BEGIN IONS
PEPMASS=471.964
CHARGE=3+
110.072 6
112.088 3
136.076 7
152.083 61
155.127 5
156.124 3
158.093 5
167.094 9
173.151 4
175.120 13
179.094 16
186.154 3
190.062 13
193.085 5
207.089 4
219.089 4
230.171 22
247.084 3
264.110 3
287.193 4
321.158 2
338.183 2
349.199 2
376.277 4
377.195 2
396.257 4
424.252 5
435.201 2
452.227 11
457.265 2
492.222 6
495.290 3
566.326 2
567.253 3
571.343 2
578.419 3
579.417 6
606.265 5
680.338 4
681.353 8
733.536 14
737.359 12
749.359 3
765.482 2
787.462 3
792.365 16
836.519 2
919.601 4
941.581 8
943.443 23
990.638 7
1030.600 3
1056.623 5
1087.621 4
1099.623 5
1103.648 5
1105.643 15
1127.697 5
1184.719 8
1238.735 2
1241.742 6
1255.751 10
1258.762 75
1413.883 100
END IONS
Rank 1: [TMT6plex]-GHAADK[TMT6plex]K[TMT6plex]
Probability correct: 0.90
Mods: a TMT 6/10/11-plex tag on the N-terminus, a TMT 6/10/11-plex tag on K6 and a TMT 6/10/11-plex tag on K7; Molecular formula: C54[13C]12H111N14[15N]3O16; Protein match: Small ribosomal subunit protein uS19 (rpsS, Q0K623); Protein's organism: Cupriavidus necator; Measured neutral mass: 1412.870 Da
Matched peaks:
110.072: imm(H)
230.171: cleaved tag
287.193: b1+
376.277: y1+
396.257: a2+
424.252: b2+
495.290: b3+
566.326: b4+
681.353: b5+
733.536: y2+
919.601: y4+
990.638: y5+
1127.697: y6+
1413.883: parent+

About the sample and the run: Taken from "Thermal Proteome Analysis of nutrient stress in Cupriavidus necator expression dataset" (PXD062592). Source species: Cupriavidus necator H16. The sample: strain: H16; material: cells. Protease: trypsin. The experiment used Q Exactive as its mass spectrometer. Multiply charged fragments may be listed at their singly charged m/z, since the data were charge-deconvoluted.